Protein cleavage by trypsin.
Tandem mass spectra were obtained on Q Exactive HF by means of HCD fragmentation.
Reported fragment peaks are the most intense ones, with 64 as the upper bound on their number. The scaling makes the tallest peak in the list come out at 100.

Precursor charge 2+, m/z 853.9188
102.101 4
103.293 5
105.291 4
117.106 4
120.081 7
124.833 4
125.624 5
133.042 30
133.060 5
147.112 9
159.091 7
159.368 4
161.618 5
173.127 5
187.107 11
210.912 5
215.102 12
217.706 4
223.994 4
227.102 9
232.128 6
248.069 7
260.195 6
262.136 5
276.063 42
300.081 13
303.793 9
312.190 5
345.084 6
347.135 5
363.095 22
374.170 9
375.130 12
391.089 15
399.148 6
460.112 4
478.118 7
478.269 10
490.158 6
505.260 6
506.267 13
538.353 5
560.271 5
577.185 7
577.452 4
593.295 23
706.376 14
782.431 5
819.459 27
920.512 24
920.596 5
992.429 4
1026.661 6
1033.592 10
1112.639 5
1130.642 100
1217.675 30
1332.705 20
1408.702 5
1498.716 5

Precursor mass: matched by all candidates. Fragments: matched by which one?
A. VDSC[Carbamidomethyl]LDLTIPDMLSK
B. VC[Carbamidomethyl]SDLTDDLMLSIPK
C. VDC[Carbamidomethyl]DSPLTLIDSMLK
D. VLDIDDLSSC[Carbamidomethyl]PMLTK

VDC[Carbamidomethyl]DSPLTLIDSMLK, candidate C. b and y ions matched: 4 for A, 2 for B, 15 for C and 1 for D.

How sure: 0.99
Interpreted peaks:
imm(C(cam))	133.042
y1	147.112
a2	187.107
b2	215.102
int. DC[Carbamidomethyl]-28	248.069
y2	260.195
int. DC[Carbamidomethyl]	276.063
int. PLT	312.190
int. C[Carbamidomethyl]DS-18	345.084
a3	347.135
int. C[Carbamidomethyl]DS	363.095
b3	375.130
int. DC[Carbamidomethyl]D	391.089
int. DC[Carbamidomethyl]DS	478.118
y4	478.269
b4	490.158
int. PLTLI	538.353
b5	577.185
y5	593.295
y6	706.376
y7	819.459
y8	920.512
y9	1033.592
y10-18	1112.639
y10	1130.642
y11	1217.675
y12	1332.705